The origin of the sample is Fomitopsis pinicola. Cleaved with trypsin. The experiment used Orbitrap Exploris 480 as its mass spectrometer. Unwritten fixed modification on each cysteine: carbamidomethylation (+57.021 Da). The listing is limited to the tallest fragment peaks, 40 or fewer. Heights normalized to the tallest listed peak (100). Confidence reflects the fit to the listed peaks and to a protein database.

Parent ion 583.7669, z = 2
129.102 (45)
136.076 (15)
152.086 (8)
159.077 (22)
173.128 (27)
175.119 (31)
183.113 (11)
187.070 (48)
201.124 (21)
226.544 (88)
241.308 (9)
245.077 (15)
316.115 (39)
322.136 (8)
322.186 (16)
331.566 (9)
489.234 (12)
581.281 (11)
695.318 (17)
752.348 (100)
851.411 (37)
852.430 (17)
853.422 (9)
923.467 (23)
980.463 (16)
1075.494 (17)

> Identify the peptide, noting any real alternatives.
ADEVGNCVFR, probability 0.99

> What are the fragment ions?
175.119: y1
322.186: y2
581.281: y4
695.318: y5
752.348: y6
851.411: y7
980.463: y8
187.070: b2
316.115: b3
159.077: a2
245.077: internal DE

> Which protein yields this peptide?
Succinyl-CoA:3-ketoacid-coenzyme A transferase (FOMPIDRAFT_158855, S8ELX1, Fomitopsis schrenkii), residues 235 to 244.

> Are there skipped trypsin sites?
None were missed.